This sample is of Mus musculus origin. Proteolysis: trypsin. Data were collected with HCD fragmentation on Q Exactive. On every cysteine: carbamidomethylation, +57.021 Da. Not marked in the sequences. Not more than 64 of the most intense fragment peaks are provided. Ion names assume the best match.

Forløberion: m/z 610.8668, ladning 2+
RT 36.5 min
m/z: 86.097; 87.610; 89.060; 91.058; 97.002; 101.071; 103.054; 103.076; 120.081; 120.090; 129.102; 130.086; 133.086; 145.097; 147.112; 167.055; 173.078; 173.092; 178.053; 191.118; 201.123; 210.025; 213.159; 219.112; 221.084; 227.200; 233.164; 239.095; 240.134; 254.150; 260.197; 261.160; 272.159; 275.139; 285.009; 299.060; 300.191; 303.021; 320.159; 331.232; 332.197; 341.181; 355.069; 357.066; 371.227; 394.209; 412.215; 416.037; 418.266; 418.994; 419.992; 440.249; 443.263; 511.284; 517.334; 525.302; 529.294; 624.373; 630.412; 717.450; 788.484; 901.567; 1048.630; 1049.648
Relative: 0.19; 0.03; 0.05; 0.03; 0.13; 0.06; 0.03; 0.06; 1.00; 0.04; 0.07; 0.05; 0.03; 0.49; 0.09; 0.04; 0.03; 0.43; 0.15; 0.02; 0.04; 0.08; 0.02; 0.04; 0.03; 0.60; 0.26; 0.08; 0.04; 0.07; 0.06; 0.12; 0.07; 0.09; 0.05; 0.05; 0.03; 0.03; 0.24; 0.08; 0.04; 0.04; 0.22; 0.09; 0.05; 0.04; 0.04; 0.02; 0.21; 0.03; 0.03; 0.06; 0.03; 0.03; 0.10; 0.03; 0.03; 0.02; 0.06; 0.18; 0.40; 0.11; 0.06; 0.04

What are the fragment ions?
{"y1 +K": 147.11, "y2 +L": 260.20, "y3 +A": 331.23, "y4 +S": 418.27, "y5 +V": 517.33, "y6 +L": 630.41, "y7 +S": 717.45, "y8 +A": 788.48, "y9 +L": 901.57, "y10 +F": 1048.63, "b2 +TA": 173.09, "b3 +F": 320.16, "y1-H2O": 129.10, "y1-NH3": 130.09, "a2": 145.10, "internal AF-CO": 191.12, "internal SL": 201.12, "internal LV": 213.16, "internal AF": 219.11, "internal FL-CO": 233.16, "internal LAS-H2O": 254.15, "internal FL": 261.16, "internal LAS": 272.16, "internal SLV": 300.19, "internal AFL": 332.20, "internal ASLV": 371.23, "imm L/I": 86.10, "imm F": 120.08}

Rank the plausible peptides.
  TAFLASLVSALK (0.99)

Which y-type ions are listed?
y1, y2, y3, y4, y5, y6, y7, y8, y9 and y10.

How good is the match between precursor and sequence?
The m/z should be 610.8661 in theory, so the error is +1.2 ppm.